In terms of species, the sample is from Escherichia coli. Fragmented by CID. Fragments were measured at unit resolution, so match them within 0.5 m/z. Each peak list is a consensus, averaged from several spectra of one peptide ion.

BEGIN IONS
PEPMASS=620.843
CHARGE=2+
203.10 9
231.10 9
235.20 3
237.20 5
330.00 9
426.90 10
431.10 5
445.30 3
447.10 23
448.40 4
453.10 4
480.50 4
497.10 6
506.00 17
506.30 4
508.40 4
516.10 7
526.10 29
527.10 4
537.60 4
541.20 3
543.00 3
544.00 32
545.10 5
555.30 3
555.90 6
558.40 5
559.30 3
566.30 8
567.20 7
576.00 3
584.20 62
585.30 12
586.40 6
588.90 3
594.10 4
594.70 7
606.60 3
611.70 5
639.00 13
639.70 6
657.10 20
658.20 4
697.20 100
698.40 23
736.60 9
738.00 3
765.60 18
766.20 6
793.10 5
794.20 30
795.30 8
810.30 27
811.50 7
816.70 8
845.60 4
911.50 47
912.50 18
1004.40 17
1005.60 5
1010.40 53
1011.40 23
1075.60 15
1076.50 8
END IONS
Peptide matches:
* MVVTLIHPIAM[+15.9949], probability 0.99
Calculated monoisotopic mass: 1239.6719 Da; Explained intensity: 73%; Bond coverage: 9 of 10; Stretches of unproven order: P8-I9
Peak labels:
697.20,y6
584.20,y5
1010.40,y9
911.50,y8
544.00,b5
794.20,b7
526.10,b5-H2O
810.30,y7
447.10,y4
1011.40,y9 isotope
657.10,b6
912.50,y8 isotope
506.00,y9++
1004.40,b9
1075.60,b10
585.30,y5 isotope
231.10,b2
203.10,a2
330.00,b3
795.30,b7 isotope
1076.50,b10 isotope
1005.60,b9 isotope
611.70,parent-H2O++
431.10,b4
545.10,b5 isotope
527.10,b5-H2O isotope
658.20,b6 isotope
555.30,y10++